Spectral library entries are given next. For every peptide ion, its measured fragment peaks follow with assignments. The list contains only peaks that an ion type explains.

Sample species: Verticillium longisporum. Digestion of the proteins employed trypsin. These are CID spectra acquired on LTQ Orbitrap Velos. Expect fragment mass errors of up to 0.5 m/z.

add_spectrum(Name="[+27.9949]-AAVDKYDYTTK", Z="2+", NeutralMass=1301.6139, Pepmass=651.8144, peaks=[(248.30, 5, "y2+"), (459.81, 25, "y7++"), (494.41, 8, "y4-H2O+"), (512.28, 55, "y4+"), (517.43, 24, "y8++"), (566.75, 34, "y9++"), (593.48, 5, "y10-H2O++"), (602.42, 13, "y10++"), (627.41, 22, "y5+"), (643.06, 100, "precursor-H2O++"), (772.48, 8, "y6-H2O+"), (790.30, 78, "y6+"), (918.48, 27, "y7+"), (1033.51, 70, "y8+"), (1037.45, 9, "b9-H2O+"), (1138.51, 5, "b10-H2O+")])
Probability: 0.90

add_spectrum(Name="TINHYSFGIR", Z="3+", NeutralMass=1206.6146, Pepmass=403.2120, peaks=[(187.24, 17, "a2+"), (215.08, 8, "b2+"), (345.14, 12, "y3+"), (358.71, 2, "b6++"), (423.29, 2, "b7-H2O++"), (488.55, 12, "y8-H2O++"), (492.33, 7, "y4+"), (497.38, 100, "y8++"), (553.76, 5, "y9++"), (742.58, 2, "y6+")])
Probability: 0.99